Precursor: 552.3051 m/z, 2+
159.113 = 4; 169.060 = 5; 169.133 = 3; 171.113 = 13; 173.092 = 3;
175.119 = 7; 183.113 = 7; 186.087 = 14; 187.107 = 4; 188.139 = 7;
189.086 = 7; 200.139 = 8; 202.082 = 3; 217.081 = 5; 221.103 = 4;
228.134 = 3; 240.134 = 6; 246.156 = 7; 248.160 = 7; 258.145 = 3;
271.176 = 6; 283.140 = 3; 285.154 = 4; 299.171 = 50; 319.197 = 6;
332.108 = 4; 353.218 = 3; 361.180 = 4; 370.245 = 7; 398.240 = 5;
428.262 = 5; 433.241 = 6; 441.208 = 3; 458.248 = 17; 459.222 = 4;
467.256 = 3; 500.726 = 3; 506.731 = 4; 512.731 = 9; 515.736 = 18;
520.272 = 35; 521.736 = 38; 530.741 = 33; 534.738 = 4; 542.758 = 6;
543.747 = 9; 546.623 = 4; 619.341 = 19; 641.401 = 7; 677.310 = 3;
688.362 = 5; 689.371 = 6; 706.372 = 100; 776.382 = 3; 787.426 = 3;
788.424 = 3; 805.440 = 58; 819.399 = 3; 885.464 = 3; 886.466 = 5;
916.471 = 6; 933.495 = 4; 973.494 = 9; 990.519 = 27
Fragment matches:
248.160: y2 +TK
319.197: y3 +A
433.241: y4 +N
520.272: y5 +S
619.341: y6 +V
706.372: y7 +S
805.440: y8 +V
933.495: y9 +Q
467.256: y9 2+
990.519: y10 +G
171.113: b2 +LG
299.171: b3 +Q
398.240: b4 +V
688.362: y7-H2O
787.426: y8-H2O
916.471: y9-NH3
458.248: y9-H2O 2+
973.494: y10-NH3
271.176: a3
370.245: a4
159.113: int. VS-CO
173.092: int. AT
186.087: int. GQ
187.107: int. VS
200.139: int. QV-CO
202.082: int. SN
228.134: int. QV
285.154: int. GQV
Interpretation: LGQVSVSNATK
Estimated confidence: 0.99
Molecular formula: C46H82N14O17; Calculated monoisotopic mass: 1102.5982 Da; Mass error: -2.3 ppm; Share of listed intensity explained: 64%; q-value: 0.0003; Neutral mass: 1102.596 Da

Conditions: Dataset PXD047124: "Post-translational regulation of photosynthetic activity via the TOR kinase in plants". The sample derives from Nicotiana benthamiana. Experimental condition: material: leaf; treatment: vehicle (DMSO). The peptides result from digestion with trypsin. Run on Q Exactive, fragmented with HCD.